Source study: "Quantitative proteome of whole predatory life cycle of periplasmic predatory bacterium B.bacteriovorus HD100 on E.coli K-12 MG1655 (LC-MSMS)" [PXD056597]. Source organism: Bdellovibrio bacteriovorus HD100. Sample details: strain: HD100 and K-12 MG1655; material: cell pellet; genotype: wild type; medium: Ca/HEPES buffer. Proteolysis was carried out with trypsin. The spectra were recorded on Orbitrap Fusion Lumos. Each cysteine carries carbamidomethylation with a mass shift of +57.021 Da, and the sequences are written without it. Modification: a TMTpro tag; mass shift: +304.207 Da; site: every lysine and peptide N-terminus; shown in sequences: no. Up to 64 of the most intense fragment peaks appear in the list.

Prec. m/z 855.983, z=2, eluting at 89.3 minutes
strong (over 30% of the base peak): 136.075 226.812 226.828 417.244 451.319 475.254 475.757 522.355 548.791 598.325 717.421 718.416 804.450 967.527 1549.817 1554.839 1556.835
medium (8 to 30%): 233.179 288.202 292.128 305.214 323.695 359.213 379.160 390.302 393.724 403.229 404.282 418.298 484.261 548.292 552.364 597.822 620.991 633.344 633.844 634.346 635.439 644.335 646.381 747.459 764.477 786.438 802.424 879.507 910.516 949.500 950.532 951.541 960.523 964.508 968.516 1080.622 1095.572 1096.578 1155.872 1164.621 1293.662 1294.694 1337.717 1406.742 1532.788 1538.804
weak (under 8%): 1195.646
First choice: IESIYGLVDEIR - 50%; IESIYGLVDELR - 50%
Neutral mass: 1709.951 Da
Assignments, taking the likeliest candidate: 288.20 y2+, 417.24 y3+, 964.51 y8+, 1164.62 y10+, 1293.66 y11+, 418.30 b1+, 747.46 b4+, 910.52 b5+, 1080.62 b7+, 390.30 a1+, 136.08 imm(Y), 305.21 intact tag
Another precursor seems to contribute: VQNASYQVAAYLADEIAK [z=3] - 451.32 y1+, 522.36 y2+, 635.44 y3+, 646.38 b3+, 717.42 b4+, 764.48 y4+, 804.45 b5+, 879.51 y5+, 1095.57 b7+